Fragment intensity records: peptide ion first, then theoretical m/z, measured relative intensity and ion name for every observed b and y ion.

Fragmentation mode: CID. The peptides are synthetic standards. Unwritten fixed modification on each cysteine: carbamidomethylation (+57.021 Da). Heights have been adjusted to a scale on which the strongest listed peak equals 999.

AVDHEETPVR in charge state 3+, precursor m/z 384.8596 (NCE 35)
m=137.597;h=1 (y2^2)
m=171.113;h=438 (b2)
m=175.119;h=33 (y1)
m=212.103;h=3 (b4^2)
m=236.648;h=4 (y4^2)
m=274.187;h=102 (y2)
m=276.624;h=17 (b5^2)
m=286.140;h=11 (b3)
m=301.169;h=3 (y5^2)
m=365.690;h=14 (y6^2)
m=371.240;h=999 (y3)
m=423.199;h=19 (b4)
m=434.220;h=38 (y7^2)
m=440.196;h=16 (b8^2)
m=472.288;h=122 (y4)
m=541.267;h=201 (y9^2)
m=552.241;h=13 (b5)
m=601.330;h=15 (y5)
m=681.284;h=84 (b6)
m=730.373;h=23 (y6)
m=782.332;h=130 (b7)
m=867.432;h=1 (y7)

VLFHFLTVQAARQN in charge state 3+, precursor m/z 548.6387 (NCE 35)
m=209.114;h=4 (y3^2)
m=213.160;h=20 (b2)
m=244.632;h=34 (y4^2)
m=249.147;h=2 (b4^2)
m=261.119;h=51 (y2)
m=280.151;h=82 (y5^2)
m=344.180;h=378 (y6^2)
m=360.228;h=4 (b3)
m=379.223;h=13 (b6^2)
m=417.220;h=217 (y3)
m=429.747;h=85 (b7^2)
m=444.238;h=127 (y8^2)
m=488.258;h=886 (y4)
m=497.287;h=22 (b4)
m=500.780;h=12 (y9^2)
m=543.311;h=1 (b9^2)
m=559.295;h=999 (y5)
m=574.315;h=9 (y10^2)
m=578.829;h=518 (b10^2)
m=614.348;h=90 (b11^2)
m=642.844;h=8 (y11^2)
m=644.355;h=19 (b5)
m=687.353;h=739 (y6)
m=692.398;h=260 (b12^2)
m=716.378;h=91 (y12^2)
m=756.428;h=557 (b13^2)
m=757.440;h=273 (b6)
m=772.920;h=8 (y13^2)
m=786.422;h=18 (y7)
m=858.487;h=344 (b7)
m=887.469;h=12 (y8)
m=957.556;h=272 (b8)
m=1000.553;h=2 (y9)
m=1085.614;h=52 (b9)
m=1147.622;h=1 (y10)
m=1156.651;h=2 (b10)
m=1227.688;h=1 (b11)
m=1284.681;h=1 (y11)
m=1383.790;h=1 (b12)

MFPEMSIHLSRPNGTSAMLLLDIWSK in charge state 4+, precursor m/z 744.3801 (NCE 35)
m=234.145;h=33 (y2)
m=267.158;h=1 (y4^2)
m=279.116;h=91 (b2)
m=376.169;h=4 (b3)
m=381.213;h=23 (y6^2)
m=420.224;h=121 (y3)
m=437.755;h=36 (y7^2)
m=443.886;h=1 (b11^3)
m=476.237;h=8 (b12^3)
m=494.297;h=38 (y8^2)
m=505.212;h=7 (b4)
m=514.251;h=2 (b13^3)
m=533.259;h=144 (b14^3)
m=533.308;h=144 (y4)
m=559.818;h=25 (y9^2)
m=587.275;h=5 (b10^2)
m=595.336;h=5 (y10^2)
m=595.952;h=12 (b16^3)
m=601.326;h=4 (y16^3)
m=619.631;h=50 (b17^3)
m=630.336;h=18 (y17^3)
m=636.252;h=17 (b5)
m=648.335;h=598 (y5)
m=665.326;h=43 (b11^2)
m=668.031;h=10 (y18^3)
m=701.006;h=370 (b19^3)
m=717.887;h=24 (y13^2)
m=723.284;h=31 (b6)
m=738.700;h=3 (b20^3)
m=751.412;h=7 (y20^3)
m=761.419;h=728 (y6)
m=770.874;h=18 (b13^2)
m=776.395;h=226 (b21^3)
m=799.384;h=13 (b14^2)
m=814.737;h=188 (b22^3)
m=823.435;h=14 (y15^2)
m=824.103;h=23 (y22^3)
m=836.368;h=22 (b7)
m=849.908;h=21 (b15^2)
m=852.432;h=100 (b23^3)
m=867.117;h=33 (y23^3)
m=874.503;h=409 (y7)
m=893.424;h=64 (b16^2)
m=901.485;h=42 (y16^2)
m=928.943;h=374 (b17^2)
m=945.001;h=43 (y17^2)
m=948.491;h=80 (y25^3)
m=973.427;h=11 (b8)
m=987.587;h=106 (y8)
m=994.463;h=944 (b18^2)
m=1001.543;h=14 (y18^2)
m=1051.005;h=999 (b19^2)
m=1070.073;h=4 (y19^2)
m=1086.511;h=3 (b9)
m=1107.547;h=372 (b20^2)
m=1118.628;h=26 (y9)
m=1126.615;h=2 (y20^2)
m=1164.089;h=6 (b21^2)
m=1173.543;h=2 (b10)
m=1189.665;h=5 (y10)
m=1221.603;h=104 (b22^2)
m=1235.651;h=3 (y22^2)
m=1276.697;h=8 (y11)
m=1278.145;h=104 (b23^2)
m=1377.745;h=1 (y12)
m=1414.700;h=1 (b25^2)
m=1645.862;h=1 (y15)

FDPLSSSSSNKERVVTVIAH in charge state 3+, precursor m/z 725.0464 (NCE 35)
m=220.137;h=1 (y4^2)
m=227.114;h=30 (y2)
m=263.103;h=32 (b2)
m=270.661;h=2 (y5^2)
m=320.195;h=1 (y6^2)
m=340.198;h=50 (y3)
m=360.155;h=30 (b3)
m=439.266;h=17 (y4)
m=447.780;h=33 (y8^2)
m=473.239;h=43 (b4)
m=512.301;h=17 (y9^2)
m=540.314;h=37 (y5)
m=560.271;h=62 (b5)
m=575.772;h=3 (b11^2)
m=576.348;h=8 (y10^2)
m=633.370;h=52 (y11^2)
m=639.382;h=48 (y6)
m=647.304;h=33 (b6)
m=676.886;h=82 (y12^2)
m=718.344;h=20 (b13^2)
m=734.336;h=13 (b7)
m=738.451;h=22 (y7)
m=763.918;h=137 (y14^2)
m=767.878;h=28 (b14^2)
m=807.434;h=366 (y15^2)
m=817.413;h=47 (b15^2)
m=821.368;h=38 (b8)
m=850.950;h=999 (y16^2)
m=867.936;h=33 (b16^2)
m=894.552;h=19 (y8)
m=907.492;h=217 (y17^2)
m=908.400;h=59 (b9)
m=917.471;h=86 (b17^2)
m=956.018;h=711 (y18^2)
m=974.013;h=174 (b18^2)
m=1009.531;h=630 (b19^2)
m=1013.532;h=32 (y19^2)
m=1022.443;h=10 (b10)
m=1023.595;h=6 (y9)
m=1150.537;h=4 (b11)
m=1151.690;h=2 (y10)
m=1279.580;h=12 (b12)
m=1352.765;h=1 (y12)
m=1439.797;h=1 (y13)
m=1534.750;h=1 (b14)
m=1633.818;h=1 (b15)

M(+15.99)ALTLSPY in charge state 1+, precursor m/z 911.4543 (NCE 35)
m=279.134;h=51 (y2)
m=332.164;h=63 (b3)
m=366.166;h=60 (y3)
m=433.212;h=123 (b4)
m=479.250;h=10 (y4)
m=546.296;h=258 (b5)
m=580.298;h=86 (y5)
m=633.328;h=999 (b6)
m=693.382;h=56 (y6)
m=730.380;h=39 (b7)
m=764.419;h=2 (y7)

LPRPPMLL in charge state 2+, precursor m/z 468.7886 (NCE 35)
m=132.102;h=2 (y1)
m=211.144;h=17 (b2)
m=232.653;h=5 (b4^2)
m=245.186;h=176 (y2)
m=281.179;h=6 (b5^2)
m=346.699;h=174 (b6^2)
m=363.720;h=6 (y6^2)
m=367.245;h=85 (b3)
m=376.226;h=8 (y3)
m=403.241;h=999 (b7^2)
m=412.247;h=373 (y7^2)
m=464.298;h=1 (b4)
m=473.279;h=1 (y4)
m=561.351;h=3 (b5)
m=570.332;h=97 (y5)
m=692.391;h=590 (b6)
m=726.433;h=70 (y6)
m=805.475;h=437 (b7)
m=823.486;h=65 (y7)

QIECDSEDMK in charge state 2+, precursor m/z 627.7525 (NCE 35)
m=242.150;h=88 (b2)
m=278.153;h=370 (y2)
m=362.645;h=7 (y6^2)
m=371.193;h=193 (b3)
m=393.180;h=261 (y3)
m=442.660;h=132 (y7^2)
m=507.181;h=410 (y8^2)
m=522.223;h=186 (y4)
m=531.223;h=31 (b4)
m=563.723;h=136 (y9^2)
m=609.255;h=999 (y5)
m=646.250;h=53 (b5)
m=724.282;h=741 (y6)
m=733.282;h=11 (b6)
m=862.325;h=37 (b7)
m=884.312;h=650 (y7)
m=977.352;h=164 (b8)
m=1013.355;h=535 (y8)
m=1108.392;h=86 (b9)
m=1126.439;h=61 (y9)

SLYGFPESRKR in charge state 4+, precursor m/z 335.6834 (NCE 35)
m=152.111;h=1 (y2^2)
m=175.119;h=43 (y1)
m=182.787;h=7 (y4^3)
m=201.123;h=84 (b2)
m=230.161;h=3 (y3^2)
m=258.152;h=383 (y6^3)
m=273.677;h=50 (y4^2)
m=303.214;h=33 (y2)
m=307.175;h=28 (y7^3)
m=326.182;h=122 (y8^3)
m=338.198;h=2 (y5^2)
m=364.187;h=9 (b3)
m=380.537;h=999 (y9^3)
m=386.725;h=929 (y6^2)
m=418.231;h=34 (y10^3)
m=421.208;h=213 (b4)
m=459.315;h=5 (y3)
m=460.259;h=52 (y7^2)
m=488.770;h=71 (y8^2)
m=546.347;h=1 (y4)
m=568.277;h=17 (b5)
m=570.301;h=4 (y9^2)
m=675.390;h=1 (y5)
m=794.372;h=1 (b7)